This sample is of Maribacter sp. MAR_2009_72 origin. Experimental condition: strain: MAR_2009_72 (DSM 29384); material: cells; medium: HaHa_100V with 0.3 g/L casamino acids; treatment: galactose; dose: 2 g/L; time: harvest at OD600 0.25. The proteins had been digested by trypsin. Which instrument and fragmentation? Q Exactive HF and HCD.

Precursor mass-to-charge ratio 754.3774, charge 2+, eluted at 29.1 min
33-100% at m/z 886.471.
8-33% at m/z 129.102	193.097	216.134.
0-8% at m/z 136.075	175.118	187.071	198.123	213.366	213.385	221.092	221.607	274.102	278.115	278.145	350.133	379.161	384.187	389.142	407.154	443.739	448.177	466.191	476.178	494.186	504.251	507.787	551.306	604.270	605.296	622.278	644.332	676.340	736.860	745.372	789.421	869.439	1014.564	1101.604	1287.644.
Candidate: GYGESKPIATNNTR (confidence 99%)
Mods: none
Formula: C63H102N20O23
Mass error: -1.6 ppm
Intensity explained: 88%
Cleavages seen: 10 of 13
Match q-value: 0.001
Specificity: one end was not made by the enzyme
Fragment assignments: 136.075 [imm(Y)]; 175.118 [y1]; 187.071 [int(GE)]; 193.097 [a2]; 198.123 [int(SK-H2O)]; 216.134 [int(SK)]; 221.092 [b2]; 274.102 [int(GES)]; 278.115 [b3]; 350.133 [int(YGE)]; 379.161 [a4]; 389.142 [b4-H2O]; 407.154 [b4]; 443.739 [y8++]; 466.191 [a5]; 476.178 [b5-H2O]; 494.186 [b5]; 504.251 [y4]; 507.787 [y9++]; 551.306 [y10++]; 604.270 [b6-H2O]; 605.296 [y5]; 622.278 [b6]; 644.332 [y12++]; 676.340 [y6]; 745.372 [prec-H2O++]; 789.421 [y7]; 869.439 [y8-NH3]; 886.471 [y8]; 1014.564 [y9]; 1101.604 [y10]; 1287.644 [y12]